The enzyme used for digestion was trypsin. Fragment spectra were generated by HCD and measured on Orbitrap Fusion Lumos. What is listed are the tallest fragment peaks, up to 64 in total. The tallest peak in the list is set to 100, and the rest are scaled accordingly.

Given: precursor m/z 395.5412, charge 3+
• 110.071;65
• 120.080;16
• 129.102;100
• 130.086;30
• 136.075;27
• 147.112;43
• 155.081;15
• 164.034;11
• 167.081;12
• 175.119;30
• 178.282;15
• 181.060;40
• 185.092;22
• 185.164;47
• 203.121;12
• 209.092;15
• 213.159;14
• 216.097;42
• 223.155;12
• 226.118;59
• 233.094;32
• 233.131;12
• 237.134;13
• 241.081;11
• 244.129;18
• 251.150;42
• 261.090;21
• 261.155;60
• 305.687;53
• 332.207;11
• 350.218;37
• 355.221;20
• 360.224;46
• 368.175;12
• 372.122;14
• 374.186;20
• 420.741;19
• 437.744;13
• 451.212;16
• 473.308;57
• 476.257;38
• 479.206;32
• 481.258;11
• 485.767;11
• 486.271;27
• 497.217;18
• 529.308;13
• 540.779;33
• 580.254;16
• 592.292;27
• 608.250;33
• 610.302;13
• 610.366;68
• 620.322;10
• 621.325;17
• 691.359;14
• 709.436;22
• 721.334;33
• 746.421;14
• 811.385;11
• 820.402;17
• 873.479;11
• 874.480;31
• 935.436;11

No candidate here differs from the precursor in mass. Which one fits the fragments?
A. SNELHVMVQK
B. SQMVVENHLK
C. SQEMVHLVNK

Candidate C: SQEMVHLVNK. Tally of matched b and y ions: 2 for A, 2 for B and 10 for C.

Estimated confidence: very high, 99%
Explained peaks: 129.102 -> y(1)-H2O, 610.366 -> y(5), 110.071 -> immonium H, 261.155 -> y(2), 473.308 -> y(4), 305.687 -> y(5)²⁺, 360.224 -> y(3), 147.112 -> y(1), 216.097 -> b(2), 476.257 -> y(8)-H2O²⁺, 350.218 -> int VHL, 540.779 -> y(9)-NH3²⁺, 130.086 -> y(1)-NH3, 709.436 -> y(6), 355.221 -> y(6)²⁺, 420.741 -> y(7)²⁺, 244.129 -> y(2)-NH3, 497.217 -> int EMVH, 368.175 -> int MVH, 481.258 -> int MVHL